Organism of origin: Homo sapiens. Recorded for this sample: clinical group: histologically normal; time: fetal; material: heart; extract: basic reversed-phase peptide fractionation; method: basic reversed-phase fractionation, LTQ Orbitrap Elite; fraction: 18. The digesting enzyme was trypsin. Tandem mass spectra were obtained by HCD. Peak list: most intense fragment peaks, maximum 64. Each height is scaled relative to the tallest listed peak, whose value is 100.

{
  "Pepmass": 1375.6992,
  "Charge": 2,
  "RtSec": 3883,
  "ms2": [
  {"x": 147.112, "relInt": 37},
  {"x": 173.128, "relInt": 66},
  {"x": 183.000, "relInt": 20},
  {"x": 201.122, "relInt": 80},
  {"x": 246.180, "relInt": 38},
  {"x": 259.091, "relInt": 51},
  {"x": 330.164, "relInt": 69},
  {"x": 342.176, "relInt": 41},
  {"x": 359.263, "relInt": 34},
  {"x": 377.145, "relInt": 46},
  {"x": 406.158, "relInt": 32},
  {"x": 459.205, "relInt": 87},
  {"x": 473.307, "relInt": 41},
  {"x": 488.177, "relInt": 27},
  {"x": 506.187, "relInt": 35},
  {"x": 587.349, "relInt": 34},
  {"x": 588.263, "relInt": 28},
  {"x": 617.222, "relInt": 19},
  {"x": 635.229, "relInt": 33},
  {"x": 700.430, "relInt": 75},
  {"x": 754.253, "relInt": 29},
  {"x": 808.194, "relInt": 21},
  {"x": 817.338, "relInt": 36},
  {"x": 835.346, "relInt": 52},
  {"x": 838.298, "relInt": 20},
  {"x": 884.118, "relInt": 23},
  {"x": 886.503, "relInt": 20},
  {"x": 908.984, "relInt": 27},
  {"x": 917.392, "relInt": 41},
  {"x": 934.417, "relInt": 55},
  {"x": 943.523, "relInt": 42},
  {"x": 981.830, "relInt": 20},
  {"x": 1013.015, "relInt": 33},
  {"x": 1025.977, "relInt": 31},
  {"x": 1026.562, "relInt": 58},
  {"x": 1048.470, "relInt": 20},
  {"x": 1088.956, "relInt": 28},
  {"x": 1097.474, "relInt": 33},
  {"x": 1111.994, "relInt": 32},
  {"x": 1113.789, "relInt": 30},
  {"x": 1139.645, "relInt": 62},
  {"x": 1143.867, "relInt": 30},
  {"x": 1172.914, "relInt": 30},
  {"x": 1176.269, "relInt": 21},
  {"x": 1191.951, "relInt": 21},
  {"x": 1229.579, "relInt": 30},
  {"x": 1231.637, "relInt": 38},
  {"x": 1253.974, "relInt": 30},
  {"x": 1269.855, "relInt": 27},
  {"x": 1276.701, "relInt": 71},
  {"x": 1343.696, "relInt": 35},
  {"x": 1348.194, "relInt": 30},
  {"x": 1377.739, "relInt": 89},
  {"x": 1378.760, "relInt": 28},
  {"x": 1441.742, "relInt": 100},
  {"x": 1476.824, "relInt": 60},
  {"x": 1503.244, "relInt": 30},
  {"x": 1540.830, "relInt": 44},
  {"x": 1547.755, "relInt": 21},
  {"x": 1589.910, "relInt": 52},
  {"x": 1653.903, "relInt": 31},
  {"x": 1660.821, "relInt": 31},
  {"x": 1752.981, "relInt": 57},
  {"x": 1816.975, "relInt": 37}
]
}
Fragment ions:
147.112 → y1+ +K
246.180 → y2+ +V
359.263 → y3+ +I
473.307 → y4+ +N
587.349 → y5+ +N
700.430 → y6+ +L
886.503 → y8+ +AD
943.523 → y9+ +G
1441.742 → y13+
1540.830 → y14+ +V
1653.903 → y15+ +L
1816.975 → y16+ +Y
908.984 → y16++
201.122 → b2+ +SL
330.164 → b3+ +E
459.205 → b4+ +E
835.346 → b7+ +FND
934.417 → b8+ +V
1097.474 → b9+ +Y
1547.755 → b13+
1660.821 → b14+ +L
1025.977 → b18++
1026.562 → y10-CH4SO+
1139.645 → y11-CH4SO+
1276.701 → y12-CH4SO+
1377.739 → y13-CH4SO+
588.263 → b5-H2O+
817.338 → b7-H2O+
917.392 → b8-NH3+
173.128 → a2+
1343.696 → parent-CH4SO++
259.091 → EE internal
342.176 → LNN internal
377.145 → FND internal
406.158 → EEF internal
506.187 → EFND internal
Best match: SLEEFNDVYLVTHLM[Oxidation]GADLNNIVK (near certain)
Modified residues: oxidation on M15 | Mass error: +7.5 ppm | Taxon: Homo sapiens | Observed mass: 2749.384 Da | Order not fixed by the main ion series: S1-L2, F5-D7, T12-H13, A17-D18